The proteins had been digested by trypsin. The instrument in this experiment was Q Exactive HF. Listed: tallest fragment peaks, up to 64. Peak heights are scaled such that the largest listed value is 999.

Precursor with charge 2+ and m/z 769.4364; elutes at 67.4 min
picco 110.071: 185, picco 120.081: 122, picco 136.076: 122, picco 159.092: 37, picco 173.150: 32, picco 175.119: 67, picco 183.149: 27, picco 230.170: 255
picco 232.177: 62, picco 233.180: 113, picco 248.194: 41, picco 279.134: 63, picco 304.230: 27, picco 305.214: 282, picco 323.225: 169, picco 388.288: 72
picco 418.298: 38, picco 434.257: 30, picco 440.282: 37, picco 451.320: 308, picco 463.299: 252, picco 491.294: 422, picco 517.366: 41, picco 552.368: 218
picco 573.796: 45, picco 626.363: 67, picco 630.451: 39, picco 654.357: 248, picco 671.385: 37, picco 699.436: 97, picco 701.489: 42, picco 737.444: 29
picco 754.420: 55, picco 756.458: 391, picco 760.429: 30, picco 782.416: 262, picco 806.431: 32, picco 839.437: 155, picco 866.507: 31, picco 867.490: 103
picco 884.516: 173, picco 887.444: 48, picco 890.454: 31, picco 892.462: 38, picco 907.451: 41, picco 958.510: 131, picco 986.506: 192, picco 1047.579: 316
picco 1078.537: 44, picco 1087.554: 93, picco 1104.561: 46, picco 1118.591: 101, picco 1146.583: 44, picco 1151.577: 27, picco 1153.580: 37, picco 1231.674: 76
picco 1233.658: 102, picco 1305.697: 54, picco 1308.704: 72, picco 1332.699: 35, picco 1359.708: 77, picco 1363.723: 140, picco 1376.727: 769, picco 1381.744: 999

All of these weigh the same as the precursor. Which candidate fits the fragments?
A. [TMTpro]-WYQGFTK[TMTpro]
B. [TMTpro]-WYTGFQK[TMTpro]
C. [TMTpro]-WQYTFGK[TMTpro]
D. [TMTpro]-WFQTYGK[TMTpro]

Option A.

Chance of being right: 99%
Matched peaks:
| m/z | ion |
|---|---|
| 491.29 | b1 |
| 756.46 | y4 |
| 1047.58 | y6 |
| 451.32 | y1 |
| 305.21 | intact tag |
| 782.42 | b3 |
| 463.30 | a1 |
| 654.36 | b2 |
| 552.37 | y2 |
| 986.51 | b5 |
| 884.52 | y5 |
| 839.44 | b4 |
| 958.51 | a5 |
| 136.08 | imm Y |
| 120.08 | imm F |
| 867.49 | y5-NH3 |
| 699.44 | y3 |
| 1087.55 | b6 |
| 626.36 | a2 |
| 754.42 | a3 |
| 159.09 | imm W |
| 866.51 | y5-H2O |
| 760.43 | p-H2O++ |